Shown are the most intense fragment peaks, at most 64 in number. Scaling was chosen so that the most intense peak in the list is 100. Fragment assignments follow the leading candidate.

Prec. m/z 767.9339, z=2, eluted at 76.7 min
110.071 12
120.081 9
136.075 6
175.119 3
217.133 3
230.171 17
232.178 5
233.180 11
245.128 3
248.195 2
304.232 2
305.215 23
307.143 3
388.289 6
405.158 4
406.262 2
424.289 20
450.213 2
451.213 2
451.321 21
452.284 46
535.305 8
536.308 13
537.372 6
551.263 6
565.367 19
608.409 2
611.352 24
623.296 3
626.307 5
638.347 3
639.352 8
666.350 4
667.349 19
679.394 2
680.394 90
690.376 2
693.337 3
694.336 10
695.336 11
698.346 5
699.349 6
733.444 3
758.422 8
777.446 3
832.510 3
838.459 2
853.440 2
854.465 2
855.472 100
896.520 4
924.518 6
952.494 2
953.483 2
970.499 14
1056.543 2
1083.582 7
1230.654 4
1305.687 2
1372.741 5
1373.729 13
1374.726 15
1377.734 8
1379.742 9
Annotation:
y1 451.321
y2 611.352
y3 758.422
y4 855.472
y5 970.499
y6 1083.582
b1 452.284
b2 565.367
b3 680.394
b4 777.446
b5 924.518
y5-H2O 952.494
a1 424.289
a2 537.372
a5 896.520
PF-CO internal 217.133
PF internal 245.128
PFC[+57.0215] internal 405.158
immonium F 120.081
whole tag 305.215
Candidates:
1. [+304.2071]-FIDPFC[+57.0215]K[+304.2071] - 99%
Mods: a TMTpro tag on the N-terminus, carbamidomethylation on C6 and a TMTpro tag on K7
Formula: C60[13C]14H113N11[15N]4O17S
Share of listed intensity explained: 62%
Cleavages seen: 6 of 6
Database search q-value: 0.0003
Source protein: Ribosomal RNA processing protein 1 homolog B (RRP1B, Q14684)
Location: 192-198
Organism: Homo sapiens
Precursor neutral mass: 1533.853 Da
Residues whose order the peaks leave open: none

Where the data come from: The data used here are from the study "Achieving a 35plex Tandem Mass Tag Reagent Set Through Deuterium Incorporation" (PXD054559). Sample species: Homo sapiens. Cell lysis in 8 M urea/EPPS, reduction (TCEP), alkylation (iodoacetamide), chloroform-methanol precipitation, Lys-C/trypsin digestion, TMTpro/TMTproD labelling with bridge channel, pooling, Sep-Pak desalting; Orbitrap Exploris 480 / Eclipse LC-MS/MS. Cleaved with trypsin. Fragmentation type: HCD.